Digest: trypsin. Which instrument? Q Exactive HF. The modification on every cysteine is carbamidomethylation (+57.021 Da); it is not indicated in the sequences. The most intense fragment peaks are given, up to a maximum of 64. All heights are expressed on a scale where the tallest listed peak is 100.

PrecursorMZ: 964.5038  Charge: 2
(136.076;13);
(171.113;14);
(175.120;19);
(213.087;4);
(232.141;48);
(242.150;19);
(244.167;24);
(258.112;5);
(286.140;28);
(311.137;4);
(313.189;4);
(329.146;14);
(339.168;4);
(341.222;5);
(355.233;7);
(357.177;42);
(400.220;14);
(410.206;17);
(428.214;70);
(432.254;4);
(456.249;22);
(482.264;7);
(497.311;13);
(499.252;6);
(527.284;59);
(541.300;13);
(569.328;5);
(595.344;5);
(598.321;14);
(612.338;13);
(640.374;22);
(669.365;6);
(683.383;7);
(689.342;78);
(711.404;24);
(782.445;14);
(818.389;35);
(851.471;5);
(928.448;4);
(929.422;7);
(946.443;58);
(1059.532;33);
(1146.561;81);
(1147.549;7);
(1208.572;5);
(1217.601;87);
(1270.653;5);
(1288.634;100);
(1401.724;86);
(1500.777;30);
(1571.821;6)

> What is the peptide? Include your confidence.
{"ADVAAVIAASLQEPCTVGR": 0.98}

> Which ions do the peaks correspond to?
171.113: int(VA)
175.120: y1
232.141: y2
242.150: int(LQ)
286.140: b3
339.168: b4-H2O
341.222: int(VAAV)
355.233: int(AAVI)
357.177: b4
400.220: a5
410.206: b5-H2O
428.214: b5
432.254: y4
527.284: b6
640.374: b7
689.342: y6
711.404: b8
782.445: b9
818.389: y7
851.471: b10-H2O
928.448: y8-H2O
929.422: y8-NH3
946.443: y8
1059.532: y9
1146.561: y10
1217.601: y11
1288.634: y12
1401.724: y13
1500.777: y14
1571.821: y15

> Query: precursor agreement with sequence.
theoretical_mz=964.4989; error=+5.0 ppm.

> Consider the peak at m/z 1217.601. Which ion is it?
The signal at m/z 1217.601 corresponds to y11, namely the last 11 residues (ASLQEPCTVGR), charge 1+.

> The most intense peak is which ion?
m/z 1288.634 is assigned as y12, that is, the last 12 residues (AASLQEPCTVGR), charge 1+.